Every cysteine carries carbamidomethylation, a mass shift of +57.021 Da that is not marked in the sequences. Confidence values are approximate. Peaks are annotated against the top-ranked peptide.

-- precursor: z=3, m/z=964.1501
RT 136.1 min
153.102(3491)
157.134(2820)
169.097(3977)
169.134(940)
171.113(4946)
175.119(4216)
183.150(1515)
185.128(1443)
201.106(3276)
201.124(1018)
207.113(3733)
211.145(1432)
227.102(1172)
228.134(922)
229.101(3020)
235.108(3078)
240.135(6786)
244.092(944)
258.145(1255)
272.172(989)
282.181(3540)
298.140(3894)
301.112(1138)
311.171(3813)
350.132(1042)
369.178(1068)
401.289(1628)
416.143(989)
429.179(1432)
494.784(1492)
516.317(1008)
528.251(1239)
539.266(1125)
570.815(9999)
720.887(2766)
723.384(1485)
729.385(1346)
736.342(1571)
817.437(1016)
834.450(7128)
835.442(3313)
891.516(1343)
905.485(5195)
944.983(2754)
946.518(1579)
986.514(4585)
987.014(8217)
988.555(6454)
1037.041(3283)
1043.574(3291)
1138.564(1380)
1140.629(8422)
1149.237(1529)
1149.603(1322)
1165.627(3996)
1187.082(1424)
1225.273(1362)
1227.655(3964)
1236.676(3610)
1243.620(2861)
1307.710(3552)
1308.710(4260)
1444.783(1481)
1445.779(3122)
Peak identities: y(1) (175.119); y(8) (834.450); y(9) (905.485); y(11) (1165.627); y(12) (1236.676); y(13) (1307.710); y(14) (1444.783); y(19)^2+ (986.514); y(24)^2+ (1243.620); b(2) (171.113); b(3) (258.145); b(2)-H2O (153.102); b(3)-H2O (240.135); int(LAP) (282.181); int(PAE) (298.140); int(DGQ) (301.112); int(SFD) (350.132); int(DGQD) (416.143); int(PAEM) (429.179); int(PAEMV) (528.251); y(19)^2+ 13C (987.014); y(13) 13C (1308.710)
Peptide call: AVSFDGQDVPAEMVHAAFLAPLAASYGR, highly likely, 90%
Mods: none
Formula: C130H196N34O39S
Error: +5.7 ppm
Bond coverage: 11 of 27
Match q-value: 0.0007
Organism: Ruegeria pomeroyi
Order not shown by the fragments: A1-V2, D5-V9, P10-V14, F18-L19, P21-G27

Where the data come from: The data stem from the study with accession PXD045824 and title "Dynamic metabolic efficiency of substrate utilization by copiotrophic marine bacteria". The study's record names Alteromonas macleodii and Ruegeria pomeroyi DSS-3. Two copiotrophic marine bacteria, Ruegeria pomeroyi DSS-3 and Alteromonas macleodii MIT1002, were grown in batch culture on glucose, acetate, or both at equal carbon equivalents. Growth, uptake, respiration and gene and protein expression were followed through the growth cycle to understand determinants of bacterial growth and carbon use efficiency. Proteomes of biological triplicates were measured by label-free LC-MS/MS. Proteolysis: trypsin. Measurements were performed with Orbitrap Fusion as the instrument.